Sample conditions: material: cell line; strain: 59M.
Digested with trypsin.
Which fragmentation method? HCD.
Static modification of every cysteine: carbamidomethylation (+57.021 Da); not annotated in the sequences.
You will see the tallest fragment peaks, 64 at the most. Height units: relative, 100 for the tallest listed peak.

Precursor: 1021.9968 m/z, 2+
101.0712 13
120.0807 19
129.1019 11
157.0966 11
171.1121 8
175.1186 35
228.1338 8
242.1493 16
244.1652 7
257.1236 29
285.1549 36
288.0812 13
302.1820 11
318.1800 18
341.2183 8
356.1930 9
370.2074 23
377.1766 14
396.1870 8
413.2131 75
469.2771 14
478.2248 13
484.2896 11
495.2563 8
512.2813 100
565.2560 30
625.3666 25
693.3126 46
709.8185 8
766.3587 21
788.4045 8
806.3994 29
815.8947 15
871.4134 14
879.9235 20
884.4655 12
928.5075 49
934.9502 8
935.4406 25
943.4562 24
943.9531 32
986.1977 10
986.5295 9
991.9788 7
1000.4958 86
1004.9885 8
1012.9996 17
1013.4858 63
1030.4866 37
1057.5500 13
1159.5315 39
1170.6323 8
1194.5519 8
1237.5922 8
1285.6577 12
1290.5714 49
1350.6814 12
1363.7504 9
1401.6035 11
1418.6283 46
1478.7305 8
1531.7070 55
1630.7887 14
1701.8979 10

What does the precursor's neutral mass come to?
Take the m/z, subtract 1.00728, multiply what remains by 2, and you get 2041.979 Da.

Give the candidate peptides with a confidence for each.
(carb)-LQQVLQMESHIQSTSDR
Chance of being right: 0.99
Lower-ranked matches: n/a

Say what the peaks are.
y1 +R at 175.12 | y3 +SD at 377.18 | y4 +T at 478.22 | y5 +S at 565.26 | y6 +Q at 693.31 | y7 +I at 806.40 | y8 +H at 943.46 | y9 +S at 1030.49 | y10 +E at 1159.53 | y11 +M at 1290.57 | y12 +Q at 1418.63 | y12++ at 709.82 | y13 +L at 1531.71 | y13++ at 766.36 | y14 +V at 1630.79 | y14++ at 815.89 | y15++ +Q at 879.92 | y16++ +Q at 943.95 | b1 +(carb)-L at 157.10 | b2 +Q at 285.15 | b3 +Q at 413.21 | b4 +V at 512.28 | b5 +L at 625.37 | b7 +QM at 884.47 | b10 +ESH at 1237.59 | b11 +I at 1350.68 | b12 +Q at 1478.73 | b16++ at 934.95 | y12-NH3 at 1401.60 | y15-NH3++ at 871.41 | y16-NH3++ at 935.44 | b3-NH3 at 396.19 | b4-NH3 at 495.26 | a1 at 129.10 | a4 at 484.29 | prec-H2O++ at 1013.00 | prec-NH3++ at 1013.49 | internal QV at 228.13 | internal LQ at 242.15 | internal QQ at 257.12 | internal QVL at 341.22 | internal QQV at 356.19 | internal QQVL at 469.28 | Q immonium at 101.07